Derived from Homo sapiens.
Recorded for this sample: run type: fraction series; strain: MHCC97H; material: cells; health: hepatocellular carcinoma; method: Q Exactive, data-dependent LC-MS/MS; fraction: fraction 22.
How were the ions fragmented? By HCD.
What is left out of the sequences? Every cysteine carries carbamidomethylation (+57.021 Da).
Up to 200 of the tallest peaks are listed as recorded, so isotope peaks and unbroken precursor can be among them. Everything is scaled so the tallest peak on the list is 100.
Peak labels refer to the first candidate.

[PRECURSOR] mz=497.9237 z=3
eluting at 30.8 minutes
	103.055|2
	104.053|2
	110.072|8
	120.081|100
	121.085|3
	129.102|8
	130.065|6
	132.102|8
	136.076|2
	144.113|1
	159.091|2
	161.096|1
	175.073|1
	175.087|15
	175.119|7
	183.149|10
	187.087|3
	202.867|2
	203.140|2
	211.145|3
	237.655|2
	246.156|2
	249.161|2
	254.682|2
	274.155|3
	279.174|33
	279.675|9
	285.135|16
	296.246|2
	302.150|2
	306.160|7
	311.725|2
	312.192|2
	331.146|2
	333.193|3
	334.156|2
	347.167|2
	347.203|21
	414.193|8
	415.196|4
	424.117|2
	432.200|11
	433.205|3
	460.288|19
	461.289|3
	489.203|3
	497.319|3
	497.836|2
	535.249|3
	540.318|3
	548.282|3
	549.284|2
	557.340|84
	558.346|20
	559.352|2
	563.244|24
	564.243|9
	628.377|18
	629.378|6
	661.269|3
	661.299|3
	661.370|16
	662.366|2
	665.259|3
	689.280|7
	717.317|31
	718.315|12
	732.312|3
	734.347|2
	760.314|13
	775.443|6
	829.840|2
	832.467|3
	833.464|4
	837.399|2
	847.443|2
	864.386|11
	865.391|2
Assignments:
imm(M): 104.053
imm(H): 110.072
imm(F): 120.081
imm(F) M+1: 121.085
y1: 175.119
int. PL-CO: 183.149
int. PL: 211.145
y2: 246.156
y5 2+: 279.174
y5 2+ M+1: 279.675
b2: 285.135
int. PGF: 302.150
int. PLT: 312.192
y3: 347.203
b3-H2O: 414.193
b3-H2O M+1: 415.196
b3: 432.200
b3 M+1: 433.205
y4: 460.288
y4 M+1: 461.289
a4: 535.249
y5-NH3: 540.318
y5: 557.340
y5 M+1: 558.346
y5 M+2: 559.352
b4: 563.244
b4 M+1: 564.243
y6: 628.377
y6 M+1: 629.378
b6: 717.317
b6 M+1: 718.315
y7: 775.443
y8: 832.467
b7: 864.386
b7 M+1: 865.391
Best match: HFFMPGFAPLTAR
ID confidence: almost certain
Modifications: none
Precursor neutral mass: 1490.749 Da
Order taken from the database: H1-F2